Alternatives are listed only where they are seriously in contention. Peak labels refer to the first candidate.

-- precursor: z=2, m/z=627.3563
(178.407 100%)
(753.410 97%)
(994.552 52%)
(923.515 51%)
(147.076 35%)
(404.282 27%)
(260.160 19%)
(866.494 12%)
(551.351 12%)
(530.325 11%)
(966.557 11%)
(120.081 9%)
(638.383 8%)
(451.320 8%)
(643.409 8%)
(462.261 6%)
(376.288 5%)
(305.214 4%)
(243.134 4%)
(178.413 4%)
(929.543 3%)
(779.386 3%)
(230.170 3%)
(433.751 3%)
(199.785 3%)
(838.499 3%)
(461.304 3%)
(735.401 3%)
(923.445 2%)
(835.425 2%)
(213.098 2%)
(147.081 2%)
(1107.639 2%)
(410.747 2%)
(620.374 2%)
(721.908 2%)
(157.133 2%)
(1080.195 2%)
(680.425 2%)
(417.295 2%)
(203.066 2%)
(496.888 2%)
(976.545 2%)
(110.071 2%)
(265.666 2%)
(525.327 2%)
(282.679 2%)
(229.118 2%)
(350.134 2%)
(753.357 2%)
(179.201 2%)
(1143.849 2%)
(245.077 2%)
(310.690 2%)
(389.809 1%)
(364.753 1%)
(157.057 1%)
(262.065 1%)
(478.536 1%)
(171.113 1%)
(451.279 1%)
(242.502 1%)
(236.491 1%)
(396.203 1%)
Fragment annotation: 120.081 Imm-F | 147.076 y1 | 171.113 internal-IG | 203.066 internal-SD | 229.118 internal-DI | 243.134 y2-NH3 | 260.160 y2 | 305.214 cleaved tag | 350.134 internal-FSD | 376.288 a1 | 404.282 b1 | 551.351 b2 | 620.374 b3-H2O | 638.383 b3 | 735.401 b4-H2O | 753.410 b4 | 838.499 a5 | 866.494 b5 | 923.515 b6 | 966.557 a7 | 976.545 b7-H2O | 994.552 b7 | 1107.639 b8
Call: [TMTpro]-VFSDIGAIQ
Reliability: 0.99
Elemental formula: C51[13C]7H93N11[15N]2O17
Precursor error: -0.6 ppm
Matched intensity: 64%
Cleavages seen: 8 of 8
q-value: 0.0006
Protein: NAD(+) hydrolase SARM1 (SARM1, Q6SZW1)
Protein's organism: Homo sapiens
Neutral mass: 1252.698 Da
Peptide ends: one end was not made by the enzyme
Residues the ladder does not order: none

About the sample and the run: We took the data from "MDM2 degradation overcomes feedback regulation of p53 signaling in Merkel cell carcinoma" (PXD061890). Taxon: Homo sapiens. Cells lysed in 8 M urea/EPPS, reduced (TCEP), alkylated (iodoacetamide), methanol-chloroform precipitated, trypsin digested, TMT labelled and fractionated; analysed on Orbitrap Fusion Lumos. Digested with trypsin. Data were collected with HCD fragmentation on Orbitrap Fusion Lumos.